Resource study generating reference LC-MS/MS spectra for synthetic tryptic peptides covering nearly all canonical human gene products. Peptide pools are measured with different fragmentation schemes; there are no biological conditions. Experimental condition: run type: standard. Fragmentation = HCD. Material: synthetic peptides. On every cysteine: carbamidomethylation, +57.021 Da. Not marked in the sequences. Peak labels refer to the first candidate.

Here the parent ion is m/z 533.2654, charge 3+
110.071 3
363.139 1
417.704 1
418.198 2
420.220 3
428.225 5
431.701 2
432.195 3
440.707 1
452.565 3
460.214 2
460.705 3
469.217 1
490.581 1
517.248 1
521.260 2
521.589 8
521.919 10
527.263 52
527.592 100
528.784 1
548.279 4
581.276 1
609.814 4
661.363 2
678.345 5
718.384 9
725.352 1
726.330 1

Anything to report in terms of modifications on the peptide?
No, there is none to report.

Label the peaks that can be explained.
420.220: y(4)+
548.279: y(5)+
661.363: y(6)+
718.384: y(7)+
428.225: y(8)++
609.814: y(11)++
678.345: y(12)++
452.565: y(12)+++
490.581: y(13)+++
440.707: b(7)++
469.217: b(8)++
363.139: b(3)-NH3+
431.701: b(7)-H2O++
432.195: b(7)-NH3++
460.214: b(8)-H2O++
460.705: b(8)-NH3++
517.248: b(9)-NH3++
581.276: b(10)-NH3++
527.263: prec-H2O+++
527.592: prec-NH3+++
110.071: imm(H)

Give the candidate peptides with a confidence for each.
{"QNHYTVHGLQSGTR": "confident"}